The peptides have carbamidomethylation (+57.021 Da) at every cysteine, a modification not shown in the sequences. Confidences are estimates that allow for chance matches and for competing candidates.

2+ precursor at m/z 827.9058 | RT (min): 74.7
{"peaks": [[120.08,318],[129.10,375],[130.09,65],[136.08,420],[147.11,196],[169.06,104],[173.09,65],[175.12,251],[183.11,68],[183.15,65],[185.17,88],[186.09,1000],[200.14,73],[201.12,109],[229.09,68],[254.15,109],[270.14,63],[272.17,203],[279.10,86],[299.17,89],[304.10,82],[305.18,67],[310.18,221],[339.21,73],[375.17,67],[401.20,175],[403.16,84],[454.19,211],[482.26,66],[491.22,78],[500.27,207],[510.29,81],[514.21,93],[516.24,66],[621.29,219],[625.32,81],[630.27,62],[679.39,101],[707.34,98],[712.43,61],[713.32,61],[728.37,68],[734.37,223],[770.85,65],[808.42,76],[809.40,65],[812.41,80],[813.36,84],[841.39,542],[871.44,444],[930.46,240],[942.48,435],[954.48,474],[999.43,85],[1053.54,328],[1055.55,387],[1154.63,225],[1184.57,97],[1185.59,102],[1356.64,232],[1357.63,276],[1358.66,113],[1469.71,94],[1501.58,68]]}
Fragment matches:
147.11: y1 +K
310.18: y2 +Y
510.29: y4 +TV
625.32: y5 +D
841.39: y7 +SE
954.48: y8 +I
1053.54: y9 +V
1184.57: y10 +M
1356.64: y12 +N[+0.9840]G
1469.71: y13 +L
186.09: b2 +AN
299.17: b3 +L
129.10: y1-H2O
130.09: y1-NH3
169.06: b2-NH3
454.19: b5-NH3
304.10: N[+0.9840]GM internal
403.16: N[+0.9840]GMV internal
136.08: immonium Y
1357.63: y12 iso1
Sequences that fit:
1. ANLN[+0.9840]GMVISEDTVYK (almost certain, 99%)
Formula: C71H115N17O26S | Error: +3.1 ppm | Matched intensity: 46% | Bond coverage: 10 of 14 | Species: Homo sapiens | Order taken from the database: A1-N2, N4-G5, S9-E10, T12-V13

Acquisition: Biological source: Homo sapiens. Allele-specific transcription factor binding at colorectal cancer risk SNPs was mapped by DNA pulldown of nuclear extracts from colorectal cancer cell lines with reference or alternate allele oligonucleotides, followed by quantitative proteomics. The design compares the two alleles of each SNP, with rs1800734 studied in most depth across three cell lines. Recorded for this sample: strain: SNU175. Digestion enzyme: trypsin. Fragmentation was done with HCD.